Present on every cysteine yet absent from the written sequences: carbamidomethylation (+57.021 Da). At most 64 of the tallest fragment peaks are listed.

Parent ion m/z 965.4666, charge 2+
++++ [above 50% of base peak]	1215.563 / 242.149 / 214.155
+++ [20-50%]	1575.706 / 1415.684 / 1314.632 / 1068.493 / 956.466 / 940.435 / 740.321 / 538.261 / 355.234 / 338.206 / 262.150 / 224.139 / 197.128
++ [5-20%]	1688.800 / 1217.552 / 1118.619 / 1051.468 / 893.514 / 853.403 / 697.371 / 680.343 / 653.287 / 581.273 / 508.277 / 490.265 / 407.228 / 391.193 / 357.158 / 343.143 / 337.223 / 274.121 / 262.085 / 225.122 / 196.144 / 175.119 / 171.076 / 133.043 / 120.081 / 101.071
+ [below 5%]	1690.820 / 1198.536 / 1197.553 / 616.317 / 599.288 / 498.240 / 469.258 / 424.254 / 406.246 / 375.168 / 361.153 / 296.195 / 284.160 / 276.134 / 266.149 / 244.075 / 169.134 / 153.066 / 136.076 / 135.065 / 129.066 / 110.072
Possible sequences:
* QLLCTVFQSLSDFESR 99%
Modifications: only the fixed ones
Monoisotopic mass: 1928.9302 Da
Organism: Mus musculus
Neutral mass: 1928.919 Da
Marked peaks: y1 at 175.119, y2 at 262.150, y3 at 391.193, y4 at 538.261, y5 at 653.287, y6 at 740.321, y7 at 853.403, y8 at 940.435, y9 at 1068.493, y10 at 1215.563, y11 at 1314.632, y12 at 1415.684, y13 at 1575.706, y14 at 1688.800, b2 at 242.149, b3 at 355.234, b5 at 616.317, y9-NH3 at 1051.468, y10-H2O at 1197.553, y10-NH3 at 1198.536, b2-H2O at 224.139, b2-NH3 at 225.122, b3-H2O at 337.223, b3-NH3 at 338.206, b4-NH3 at 498.240, b5-NH3 at 599.288, b6-H2O at 697.371, a1 at 101.071, a2 at 214.155, prec-H2O++ at 956.466, internal CT-H2O at 244.075, internal CT at 262.085, internal LC at 274.121, internal FQ at 276.134, internal CTV-H2O at 343.143, internal LCT-H2O at 357.158, internal CTV at 361.153, internal LCT at 375.168, F immonium at 120.081, C(cam) immonium at 133.043

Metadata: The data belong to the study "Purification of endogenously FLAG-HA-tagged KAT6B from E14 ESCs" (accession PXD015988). Organism: Mus musculus. Recorded for this sample: strain: E14 embryonic stem cells; material: nuclear extract; genotype: endogenous N-terminal FLAG-HA-tagged Kat6b; treatment: FLAG affinity purification, bait KAT6B; extract: anti-FLAG pull-down eluate, in-gel trypsin digest. Digestion of the proteins employed trypsin. The fragmentation method was HCD, and the measurements were made on Orbitrap Fusion Lumos.